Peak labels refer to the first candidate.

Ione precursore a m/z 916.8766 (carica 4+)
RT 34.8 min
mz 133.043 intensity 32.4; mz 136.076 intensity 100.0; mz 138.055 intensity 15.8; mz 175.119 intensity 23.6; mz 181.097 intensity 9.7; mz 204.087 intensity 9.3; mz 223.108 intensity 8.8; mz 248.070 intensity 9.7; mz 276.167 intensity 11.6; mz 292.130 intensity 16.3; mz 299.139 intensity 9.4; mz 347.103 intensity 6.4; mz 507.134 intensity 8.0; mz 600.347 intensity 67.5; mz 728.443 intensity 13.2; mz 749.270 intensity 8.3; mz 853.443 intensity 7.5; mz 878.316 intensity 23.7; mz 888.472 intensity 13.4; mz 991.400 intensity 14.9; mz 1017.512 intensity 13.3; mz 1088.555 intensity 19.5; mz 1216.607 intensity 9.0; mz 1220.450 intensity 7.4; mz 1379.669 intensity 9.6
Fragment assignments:
| m/z | ion |
|---|---|
| 133.043 | C(cam) immonium |
| 136.076 | Y immonium |
| 175.119 | y1 |
| 248.070 | int(C[Carbamidomethyl]S) |
| 276.167 | y2 |
| 292.130 | int(YQ) |
| 347.103 | int(C[Carbamidomethyl]AD) |
| 507.134 | int(C[Carbamidomethyl]C[Carbamidomethyl]AD) |
| 600.347 | y5 |
| 728.443 | y6 |
| 749.270 | b5 |
| 878.316 | b6 |
| 888.472 | y7 |
| 991.400 | b7 |
| 1017.512 | y8 |
| 1088.555 | y9 |
| 1216.607 | y10 |
| 1220.450 | b9-H2O |
| 1379.669 | y11 |
Call: [Carbamidomethyl]-KC[Carbamidomethyl]QC[Carbamidomethyl]DELC[Carbamidomethyl]SYYQSC[Carbamidomethyl]C[Carbamidomethyl]ADYQAEC[Carbamidomethyl]KPQVTR
P(correct): 0.40
Competing matches: anything else, probability 0.60
Precursor neutral mass: 3663.477 Da

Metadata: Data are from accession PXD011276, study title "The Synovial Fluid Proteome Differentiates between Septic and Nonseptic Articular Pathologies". Organism of origin: Equus caballus. The sample: material: synovial fluid; health: osteochondrosis; extract: ProteoMiner low-abundance protein enrichment, on-bead tryptic digest. Digestion: trypsin. Which instrument? Q Exactive.